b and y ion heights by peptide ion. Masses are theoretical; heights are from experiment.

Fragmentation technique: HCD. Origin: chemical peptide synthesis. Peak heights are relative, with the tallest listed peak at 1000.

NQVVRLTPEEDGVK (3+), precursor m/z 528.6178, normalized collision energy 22
peak_mz=147.113 y=20 annotation=y1
peak_mz=243.109 y=290 annotation=b2
peak_mz=299.177 y=30 annotation=b5(2+)
peak_mz=303.203 y=30 annotation=y3
peak_mz=342.177 y=70 annotation=b3
peak_mz=355.719 y=50 annotation=b6(2+)
peak_mz=387.187 y=280 annotation=y7(2+)
peak_mz=406.243 y=280 annotation=b7(2+)
peak_mz=437.711 y=20 annotation=y8(2+)
peak_mz=519.291 y=10 annotation=b9(2+)
peak_mz=547.272 y=20 annotation=y5
peak_mz=572.304 y=60 annotation=y10(2+)
peak_mz=597.347 y=10 annotation=b5
peak_mz=621.838 y=360 annotation=y11(2+)
peak_mz=671.372 y=1000 annotation=y12(2+)
peak_mz=710.431 y=30 annotation=b6
peak_mz=735.402 y=40 annotation=y13(2+)
peak_mz=773.368 y=500 annotation=y7
peak_mz=811.478 y=50 annotation=b7
peak_mz=874.415 y=10 annotation=y8

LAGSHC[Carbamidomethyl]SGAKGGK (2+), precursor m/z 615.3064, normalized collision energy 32
peak_mz=147.113 y=80 annotation=y1
peak_mz=185.128 y=100 annotation=b2
peak_mz=204.134 y=90 annotation=y2
peak_mz=261.156 y=450 annotation=y3
peak_mz=389.251 y=80 annotation=y4
peak_mz=451.219 y=620 annotation=y9(2+)
peak_mz=466.241 y=110 annotation=b5
peak_mz=494.735 y=250 annotation=y10(2+)
peak_mz=523.246 y=1000 annotation=y11(2+)
peak_mz=558.764 y=870 annotation=y12(2+)
peak_mz=604.341 y=280 annotation=y7
peak_mz=764.372 y=680 annotation=y8
peak_mz=841.362 y=110 annotation=b9
peak_mz=901.431 y=230 annotation=y9
peak_mz=969.457 y=240 annotation=b10
peak_mz=988.463 y=90 annotation=y10
peak_mz=1026.479 y=100 annotation=b11
peak_mz=1045.484 y=310 annotation=y11

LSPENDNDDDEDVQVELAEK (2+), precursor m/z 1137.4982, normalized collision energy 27
peak_mz=147.113 y=20 annotation=y1
peak_mz=276.155 y=30 annotation=y2
peak_mz=347.193 y=80 annotation=y3
peak_mz=427.219 y=10 annotation=b4
peak_mz=460.277 y=60 annotation=y4
peak_mz=589.319 y=110 annotation=y5
peak_mz=688.388 y=70 annotation=y6
peak_mz=816.446 y=70 annotation=y7
peak_mz=915.515 y=50 annotation=y8
peak_mz=924.393 y=20 annotation=y16(2+)
peak_mz=1030.542 y=50 annotation=y9
peak_mz=1037.440 y=1000 annotation=y18(2+)
peak_mz=1080.956 y=80 annotation=y19(2+)
peak_mz=1159.584 y=40 annotation=y10
peak_mz=1274.611 y=50 annotation=y11
peak_mz=1389.638 y=70 annotation=y12
peak_mz=1458.550 y=10 annotation=b13
peak_mz=1504.665 y=40 annotation=y13
peak_mz=1618.708 y=60 annotation=y14
peak_mz=1733.735 y=40 annotation=y15
peak_mz=1847.778 y=50 annotation=y16

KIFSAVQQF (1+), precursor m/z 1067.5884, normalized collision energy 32
peak_mz=166.086 y=150 annotation=y1
peak_mz=242.186 y=80 annotation=b2
peak_mz=294.145 y=210 annotation=y2
peak_mz=389.255 y=180 annotation=b3
peak_mz=422.203 y=90 annotation=y3
peak_mz=476.287 y=140 annotation=b4
peak_mz=521.272 y=40 annotation=y4
peak_mz=547.324 y=770 annotation=b5
peak_mz=646.392 y=1000 annotation=b6
peak_mz=679.341 y=40 annotation=y6
peak_mz=774.451 y=460 annotation=b7
peak_mz=826.409 y=50 annotation=y7
peak_mz=902.509 y=290 annotation=b8

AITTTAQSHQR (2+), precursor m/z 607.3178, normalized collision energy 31
peak_mz=175.119 y=120 annotation=y1
peak_mz=185.128 y=480 annotation=b2
peak_mz=286.176 y=190 annotation=b3
peak_mz=303.178 y=200 annotation=y2
peak_mz=363.686 y=30 annotation=y6(2+)
peak_mz=387.224 y=20 annotation=b4
peak_mz=414.210 y=210 annotation=y7(2+)
peak_mz=440.236 y=140 annotation=y3
peak_mz=464.733 y=290 annotation=y8(2+)
peak_mz=515.257 y=1000 annotation=y9(2+)
peak_mz=527.268 y=420 annotation=y4
peak_mz=571.799 y=130 annotation=y10(2+)
peak_mz=655.327 y=490 annotation=y5
peak_mz=726.364 y=700 annotation=y6
peak_mz=827.412 y=630 annotation=y7
peak_mz=911.458 y=70 annotation=b9
peak_mz=928.460 y=620 annotation=y8
peak_mz=1029.507 y=910 annotation=y9

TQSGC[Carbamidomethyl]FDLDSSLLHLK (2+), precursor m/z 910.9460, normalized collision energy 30
peak_mz=147.113 y=90 annotation=y1
peak_mz=230.114 y=1000 annotation=b2
peak_mz=260.197 y=210 annotation=y2
peak_mz=317.146 y=220 annotation=b3
peak_mz=374.167 y=50 annotation=b4
peak_mz=397.256 y=610 annotation=y3
peak_mz=510.340 y=270 annotation=y4
peak_mz=534.198 y=50 annotation=b5
peak_mz=623.424 y=110 annotation=y5
peak_mz=681.266 y=20 annotation=b6
peak_mz=710.456 y=110 annotation=y6
peak_mz=724.366 y=30 annotation=y12(2+)
peak_mz=752.877 y=20 annotation=y13(2+)
peak_mz=796.393 y=70 annotation=y14(2+)
peak_mz=797.488 y=380 annotation=y7
peak_mz=912.515 y=410 annotation=y8
peak_mz=1025.599 y=340 annotation=y9
peak_mz=1140.626 y=380 annotation=y10
peak_mz=1287.694 y=340 annotation=y11
peak_mz=1447.725 y=90 annotation=y12
peak_mz=1504.746 y=130 annotation=y13
peak_mz=1591.778 y=340 annotation=y14

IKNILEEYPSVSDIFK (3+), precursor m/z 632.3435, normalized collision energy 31
peak_mz=147.113 y=120 annotation=y1
peak_mz=294.181 y=90 annotation=y2
peak_mz=356.229 y=90 annotation=b3
peak_mz=407.265 y=60 annotation=y3
peak_mz=420.745 y=30 annotation=b7(2+)
peak_mz=446.742 y=1000 annotation=y8(2+)
peak_mz=469.313 y=80 annotation=b4
peak_mz=522.292 y=50 annotation=y4
peak_mz=528.274 y=90 annotation=y9(2+)
peak_mz=582.397 y=60 annotation=b5
peak_mz=609.324 y=150 annotation=y5
peak_mz=708.393 y=170 annotation=y6
peak_mz=711.440 y=140 annotation=b6
peak_mz=795.425 y=390 annotation=y7
peak_mz=840.483 y=590 annotation=b7
peak_mz=891.470 y=20 annotation=y15(2+)
peak_mz=892.477 y=910 annotation=y8
peak_mz=1003.546 y=250 annotation=b8
peak_mz=1055.541 y=30 annotation=y9

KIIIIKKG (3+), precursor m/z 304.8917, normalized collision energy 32
peak_mz=204.134 y=1000 annotation=y2
peak_mz=242.186 y=304 annotation=b2
peak_mz=332.229 y=696 annotation=y3
peak_mz=355.270 y=304 annotation=b3
peak_mz=445.313 y=217 annotation=y4
peak_mz=468.354 y=65 annotation=b4
peak_mz=558.397 y=174 annotation=y5

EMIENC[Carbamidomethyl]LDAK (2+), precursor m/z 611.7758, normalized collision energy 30
peak_mz=147.113 y=130 annotation=y1
peak_mz=218.150 y=220 annotation=y2
peak_mz=261.090 y=430 annotation=b2
peak_mz=333.177 y=220 annotation=y3
peak_mz=374.174 y=50 annotation=b3
peak_mz=446.261 y=110 annotation=y4
peak_mz=481.734 y=130 annotation=y8(2+)
peak_mz=547.254 y=50 annotation=y9(2+)
peak_mz=606.292 y=240 annotation=y5
peak_mz=720.334 y=690 annotation=y6
peak_mz=849.377 y=1000 annotation=y7
peak_mz=962.461 y=620 annotation=y8
peak_mz=1093.502 y=30 annotation=y9